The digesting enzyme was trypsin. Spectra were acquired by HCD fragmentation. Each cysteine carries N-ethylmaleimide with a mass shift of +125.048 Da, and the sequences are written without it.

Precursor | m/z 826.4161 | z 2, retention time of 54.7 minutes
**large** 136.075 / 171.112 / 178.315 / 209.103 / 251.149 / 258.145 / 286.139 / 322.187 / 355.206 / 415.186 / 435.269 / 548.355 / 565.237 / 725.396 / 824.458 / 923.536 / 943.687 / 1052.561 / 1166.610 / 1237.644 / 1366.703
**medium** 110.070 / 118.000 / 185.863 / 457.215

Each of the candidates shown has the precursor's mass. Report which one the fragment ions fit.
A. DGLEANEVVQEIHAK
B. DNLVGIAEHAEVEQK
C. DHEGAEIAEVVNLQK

A, i.e. DGLEANEVVQEIHAK.

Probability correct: 0.99
Marked peaks: y7 = 824.458, y11 = 1237.644, y8 = 923.536, y10 = 1166.610, internal HA = 209.103, y3 = 355.206, internal IHA = 322.187, y6 = 725.396, b3 = 286.139, y9 = 1052.561, y12 = 1366.703, a3 = 258.145, b4 = 415.186, internal IH = 251.149, internal GL = 171.112, immonium H = 110.070